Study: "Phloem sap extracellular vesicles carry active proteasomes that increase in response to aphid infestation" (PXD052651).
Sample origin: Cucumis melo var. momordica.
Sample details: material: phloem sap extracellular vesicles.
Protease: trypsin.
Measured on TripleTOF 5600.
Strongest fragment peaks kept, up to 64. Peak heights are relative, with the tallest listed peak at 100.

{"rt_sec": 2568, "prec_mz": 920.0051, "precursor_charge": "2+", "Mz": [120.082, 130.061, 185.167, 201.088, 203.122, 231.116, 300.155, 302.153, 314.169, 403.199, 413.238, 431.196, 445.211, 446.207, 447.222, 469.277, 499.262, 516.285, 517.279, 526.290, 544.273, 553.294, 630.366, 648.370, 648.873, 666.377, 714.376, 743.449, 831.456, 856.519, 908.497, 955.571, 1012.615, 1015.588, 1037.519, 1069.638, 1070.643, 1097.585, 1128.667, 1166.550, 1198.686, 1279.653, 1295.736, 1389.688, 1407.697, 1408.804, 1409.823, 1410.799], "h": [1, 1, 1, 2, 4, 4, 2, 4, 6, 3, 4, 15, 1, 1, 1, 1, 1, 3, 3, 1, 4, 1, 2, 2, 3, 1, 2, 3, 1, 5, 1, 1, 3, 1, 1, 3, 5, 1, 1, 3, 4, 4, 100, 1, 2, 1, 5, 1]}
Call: MVAELPEGGVLLLENVR, 99%
Modified residues: none; Molecular formula: C81H139N21O25S; Intensity explained: 80%; Bonds covered: 11 of 16; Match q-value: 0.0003; Order not shown by the fragments: M1-V2, G9-V10, E14-R17
Identified fragments: [(201.09, "int. AE"), (203.12, "a2"), (231.12, "b2"), (300.16, "int. VAE"), (302.15, "b3"), (314.17, "int. AEL"), (403.20, "a4"), (413.24, "int. VAEL"), (431.20, "b4"), (499.26, "y4-H2O"), (516.29, "a5"), (517.28, "y4"), (544.27, "b5"), (553.29, "int. PEGGVL"), (630.37, "y5"), (648.37, "y12++"), (743.45, "y6"), (856.52, "y7"), (1012.62, "y9"), (1069.64, "y10"), (1198.69, "y11"), (1295.74, "y12"), (1408.80, "y13")]